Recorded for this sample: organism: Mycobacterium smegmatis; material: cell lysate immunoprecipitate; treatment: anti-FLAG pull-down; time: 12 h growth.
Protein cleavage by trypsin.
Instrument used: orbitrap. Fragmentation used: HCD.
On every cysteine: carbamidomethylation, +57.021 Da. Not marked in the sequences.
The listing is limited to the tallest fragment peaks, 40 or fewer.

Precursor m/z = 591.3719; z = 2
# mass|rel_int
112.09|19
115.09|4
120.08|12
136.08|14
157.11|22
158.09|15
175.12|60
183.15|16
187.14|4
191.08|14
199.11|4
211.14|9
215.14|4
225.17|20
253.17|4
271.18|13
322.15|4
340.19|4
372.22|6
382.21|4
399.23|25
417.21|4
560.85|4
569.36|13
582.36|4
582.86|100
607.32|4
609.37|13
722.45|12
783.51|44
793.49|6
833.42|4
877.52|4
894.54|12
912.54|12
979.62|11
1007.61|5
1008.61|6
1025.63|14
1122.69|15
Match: RIEPLLATLR, probability 99%
Modifications: none; Chemical formula: C53H96N16O14; Cleavages seen: 8 of 9; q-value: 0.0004; Precursor neutral mass: 1180.729 Da; Stretches of unproven order: P4-L5
Assigned peaks: {"175.12": "y1", "783.51": "y7", "912.54": "y8", "1025.63": "y9", "399.23": "b3", "609.37": "b5", "722.45": "b6", "793.49": "b7", "894.54": "b8", "1007.61": "b9", "157.11": "y1-18", "158.09": "y1-17", "271.18": "y2-17", "372.22": "y3-17", "1008.61": "y9-17", "253.17": "b2-17", "382.21": "b3-17", "877.52": "b8-17", "582.36": "p-18^2+", "582.86": "p-17^2+", "183.15": "internal PL-28", "187.14": "internal TL-28", "211.14": "internal PL", "215.14": "internal TL", "340.19": "internal IEP", "112.09": "immonium R-17"}